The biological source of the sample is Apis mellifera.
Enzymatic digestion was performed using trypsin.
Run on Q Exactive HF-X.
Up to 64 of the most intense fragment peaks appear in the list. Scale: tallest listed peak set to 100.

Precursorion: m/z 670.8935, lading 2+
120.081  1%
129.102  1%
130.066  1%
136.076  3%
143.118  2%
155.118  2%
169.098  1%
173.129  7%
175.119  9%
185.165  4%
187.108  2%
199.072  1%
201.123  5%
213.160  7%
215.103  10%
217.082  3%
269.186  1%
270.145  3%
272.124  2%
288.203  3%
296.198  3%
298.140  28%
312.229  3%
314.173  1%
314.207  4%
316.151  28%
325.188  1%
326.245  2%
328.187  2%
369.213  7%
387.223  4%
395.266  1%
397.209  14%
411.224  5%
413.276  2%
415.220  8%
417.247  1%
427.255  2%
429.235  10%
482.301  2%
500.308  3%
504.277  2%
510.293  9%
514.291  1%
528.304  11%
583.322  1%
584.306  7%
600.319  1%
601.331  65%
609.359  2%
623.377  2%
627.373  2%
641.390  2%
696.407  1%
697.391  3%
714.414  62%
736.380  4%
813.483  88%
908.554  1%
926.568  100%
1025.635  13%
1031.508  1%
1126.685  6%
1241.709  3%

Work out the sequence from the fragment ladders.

In neutral form, the 2+ precursor at m/z 670.8935 has a mass of 1339.772 Da.

With water plus a proton (19.018) as the starting point, the y ladder from the C-terminus reads:
y1 175.119: +156.101 = R
y3 417.247: +242.128 = maybe E + L/I, or K + N; order not shown
y4 504.277: +87.030 = S
y5 601.331: +97.054 = P
y6 714.414: +113.083 = L/I
y7 813.483: +99.069 = V
y8 926.568: +113.085 = L/I
y9 1025.635: +99.067 = V
y10 1126.685: +101.050 = T
y11 1241.709: +115.024 = D
Last y -> MH+ (whole peptide): 99.07 = V

b ladder from the N-terminus, baseline proton = 1.007:
b2 215.103: +214.096 = maybe D + V; order not shown
b3 316.151: +101.048 = T
b4 415.220: +99.069 = V
b5 528.304: +113.084 = L/I
b6 627.373: +99.069 = V

The steps fix VDTVLVLPS<gap 242.128>R, where a mass stands for residues that they leave open. Read L as L or I.

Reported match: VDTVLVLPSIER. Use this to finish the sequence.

Gap 242.128 -> IE (242.127)
The whole peptide comes to 1339.771 Da, against 1339.772 measured.

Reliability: 0.99
Marked peaks:
mz,ion
173.13,internal-TV-CO
175.12,y1
185.17,internal-VL-CO
187.11,a2
199.07,internal-DT-H2O
201.12,internal-TV
213.16,internal-VL
215.10,b2
217.08,internal-DT
296.20,internal-TVL-H2O
298.14,b3-H2O
312.23,internal-VLV
314.21,internal-TVL
316.15,b3
326.25,internal-LVL
387.22,a4
397.21,b4-H2O
413.28,internal-TVLV
415.22,b4
417.25,y3
429.24,internal-DTVL
500.31,a5
504.28,y4
510.29,b5-H2O
528.30,b5
583.32,y5-H2O
584.31,y5-NH3
601.33,y5
609.36,b6-H2O
627.37,b6
696.41,y6-H2O
697.39,y6-NH3
714.41,y6
813.48,y7
908.55,y8-H2O
926.57,y8
1025.64,y9
1126.69,y10
1241.71,y11